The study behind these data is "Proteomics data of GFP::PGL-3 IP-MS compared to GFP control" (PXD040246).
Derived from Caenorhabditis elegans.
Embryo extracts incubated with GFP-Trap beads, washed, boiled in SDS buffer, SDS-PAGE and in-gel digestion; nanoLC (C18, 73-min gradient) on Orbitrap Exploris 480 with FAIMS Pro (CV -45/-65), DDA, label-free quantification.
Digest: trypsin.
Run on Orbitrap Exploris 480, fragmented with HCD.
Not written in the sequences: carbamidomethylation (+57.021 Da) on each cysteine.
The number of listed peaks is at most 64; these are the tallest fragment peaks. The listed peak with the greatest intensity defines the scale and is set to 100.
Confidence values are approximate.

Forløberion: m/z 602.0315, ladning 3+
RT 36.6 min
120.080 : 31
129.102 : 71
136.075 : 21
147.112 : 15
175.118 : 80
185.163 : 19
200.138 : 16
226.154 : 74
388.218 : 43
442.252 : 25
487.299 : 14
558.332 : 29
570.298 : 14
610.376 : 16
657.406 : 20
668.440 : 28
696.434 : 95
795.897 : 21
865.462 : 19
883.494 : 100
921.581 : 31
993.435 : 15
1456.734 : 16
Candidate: RLLELAPKPEVAAQIR - 90%
Modified residues: none | Theoretical neutral mass: 1803.0731 Da | Cleavages seen: 6 of 15 | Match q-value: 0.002 | Protein match: Coatomer subunit alpha (copa-1, Q9N4H7) | Residues: 1136-1151 | Precursor neutral mass: 1803.073 Da
Peak labels:
175.118 y1
487.299 y4
558.332 y5
657.406 y6
883.494 y8
442.252 y8(2+)
696.434 b6
921.581 b8
668.440 a6
226.154 int PK